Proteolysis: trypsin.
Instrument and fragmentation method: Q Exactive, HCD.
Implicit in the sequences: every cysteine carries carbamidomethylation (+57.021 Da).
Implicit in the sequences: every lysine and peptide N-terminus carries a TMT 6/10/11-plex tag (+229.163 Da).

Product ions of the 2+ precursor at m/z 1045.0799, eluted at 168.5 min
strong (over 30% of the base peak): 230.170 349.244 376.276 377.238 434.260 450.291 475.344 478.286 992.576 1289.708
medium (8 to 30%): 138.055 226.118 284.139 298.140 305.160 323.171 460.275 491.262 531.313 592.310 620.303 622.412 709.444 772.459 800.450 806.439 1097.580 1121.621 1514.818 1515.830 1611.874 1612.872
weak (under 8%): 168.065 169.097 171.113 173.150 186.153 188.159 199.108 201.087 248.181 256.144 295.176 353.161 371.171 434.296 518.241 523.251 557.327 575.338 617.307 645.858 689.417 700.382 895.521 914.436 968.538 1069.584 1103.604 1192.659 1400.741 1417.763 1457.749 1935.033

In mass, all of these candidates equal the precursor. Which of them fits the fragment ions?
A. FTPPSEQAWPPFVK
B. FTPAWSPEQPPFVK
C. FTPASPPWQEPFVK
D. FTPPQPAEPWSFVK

D, sequence FTPPQPAEPWSFVK.

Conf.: 0.99
What each peak is: {"230.170": "cleaved tag", "478.286": "b2", "377.238": "b1", "992.576": "y6", "376.276": "y1", "1289.708": "y9", "349.244": "a1", "450.291": "a2", "475.344": "y2", "709.444": "y4", "323.171": "internal PPQ", "800.450": "b5", "806.439": "y12++", "620.303": "internal PPQPAE", "622.412": "y3", "1097.580": "b8", "1612.872": "y12 isotope", "226.118": "internal PQ", "298.140": "internal PAE", "1611.874": "y12", "460.275": "b2-H2O", "1515.830": "y11 isotope", "1121.621": "y7", "284.139": "internal PW", "772.459": "a5", "1514.818": "y11", "491.262": "internal PPQPA", "256.144": "internal PW-CO", "169.097": "internal PA", "371.171": "internal PWS", "557.327": "b3-H2O", "575.338": "b3", "895.521": "y5", "1103.604": "y7-H2O", "1192.659": "y8", "171.113": "internal TP-CO", "1400.741": "y10-NH3", "617.307": "internal PWSFV", "968.538": "b7", "199.108": "internal TP", "700.382": "y10-H2O++", "353.161": "internal PWS-H2O", "523.251": "internal PQPAE", "518.241": "internal PWSF", "1069.584": "a8", "201.087": "internal AE", "1417.763": "y10"}